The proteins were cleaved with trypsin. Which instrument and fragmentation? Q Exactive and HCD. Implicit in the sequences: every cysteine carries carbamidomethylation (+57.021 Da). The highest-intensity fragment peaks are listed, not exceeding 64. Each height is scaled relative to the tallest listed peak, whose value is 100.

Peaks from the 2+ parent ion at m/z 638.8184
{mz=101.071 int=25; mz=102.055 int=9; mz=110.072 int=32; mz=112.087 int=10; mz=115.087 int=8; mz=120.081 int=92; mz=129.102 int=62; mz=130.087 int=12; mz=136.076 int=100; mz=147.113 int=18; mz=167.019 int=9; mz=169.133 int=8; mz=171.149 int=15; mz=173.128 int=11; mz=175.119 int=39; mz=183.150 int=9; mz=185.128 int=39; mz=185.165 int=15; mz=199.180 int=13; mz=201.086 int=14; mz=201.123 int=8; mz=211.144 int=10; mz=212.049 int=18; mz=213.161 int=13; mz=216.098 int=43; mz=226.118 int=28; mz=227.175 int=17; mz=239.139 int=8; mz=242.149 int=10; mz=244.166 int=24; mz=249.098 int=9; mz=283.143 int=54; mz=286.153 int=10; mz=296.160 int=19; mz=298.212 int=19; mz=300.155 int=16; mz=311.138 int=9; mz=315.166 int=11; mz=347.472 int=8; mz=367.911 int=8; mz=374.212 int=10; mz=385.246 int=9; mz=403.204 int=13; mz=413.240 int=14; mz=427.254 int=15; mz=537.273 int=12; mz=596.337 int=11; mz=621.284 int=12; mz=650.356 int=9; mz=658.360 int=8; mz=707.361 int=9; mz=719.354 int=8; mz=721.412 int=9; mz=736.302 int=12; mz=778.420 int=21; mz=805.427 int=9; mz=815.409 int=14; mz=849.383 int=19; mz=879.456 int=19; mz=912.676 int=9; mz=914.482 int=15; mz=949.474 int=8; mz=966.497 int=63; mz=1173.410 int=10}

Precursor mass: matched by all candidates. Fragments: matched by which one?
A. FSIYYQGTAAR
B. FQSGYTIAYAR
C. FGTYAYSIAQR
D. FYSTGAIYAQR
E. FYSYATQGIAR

Choice D (FYSTGAIYAQR).

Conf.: 99%
Explained peaks:
101.071  Q immonium
112.087  R-17 immonium
120.081  F immonium
136.076  Y immonium
175.119  y1
242.149  int. GAI
283.143  a2
286.153  y2-17
311.138  b2
374.212  y3
537.273  y4
650.356  y5
721.412  y6
778.420  y7
879.456  y8
949.474  y9-17
966.497  y9